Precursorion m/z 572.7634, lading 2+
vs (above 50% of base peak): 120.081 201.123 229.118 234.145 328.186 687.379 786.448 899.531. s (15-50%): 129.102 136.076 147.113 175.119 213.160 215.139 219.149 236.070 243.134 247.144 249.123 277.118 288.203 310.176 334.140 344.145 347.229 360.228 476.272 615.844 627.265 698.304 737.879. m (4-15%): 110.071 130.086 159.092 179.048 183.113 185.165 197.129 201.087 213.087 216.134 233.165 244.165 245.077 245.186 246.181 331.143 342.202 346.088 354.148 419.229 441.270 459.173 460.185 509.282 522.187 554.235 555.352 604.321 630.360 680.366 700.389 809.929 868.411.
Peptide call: FEGIAC(triox)EISK
Match probability: 90%
Modifications: trioxidation on C6; Chemical formula: C48H77N11O19S; Calculated monoisotopic mass: 1143.5118 Da; Error: +0.4 ppm; Explained intensity: 28%; Source protein: Complement component C9 (C9, P02748); Taxon: Homo sapiens; Observed mass: 1143.512 Da
Peak identities:
mz,ion
120.081,imm(F)
129.102,y1-H2O
130.086,y1-NH3
147.113,y1
216.134,y2-H2O
234.145,y2
249.123,a2
277.118,b2
334.140,b3
347.229,y3
476.272,y4
627.265,y5
698.304,y6
868.411,y8

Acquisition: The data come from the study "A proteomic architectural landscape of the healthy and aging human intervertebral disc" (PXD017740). In terms of species, the sample is from Homo sapiens. Conditions of this sample: material: intervertebral disc; extract: 4M guanidine hydrochloride extract, tryptic peptides; fraction: high pH reversed-phase fraction 2. Proteins were cut into peptides with trypsin. How were the spectra acquired? On Orbitrap Fusion Lumos, using HCD.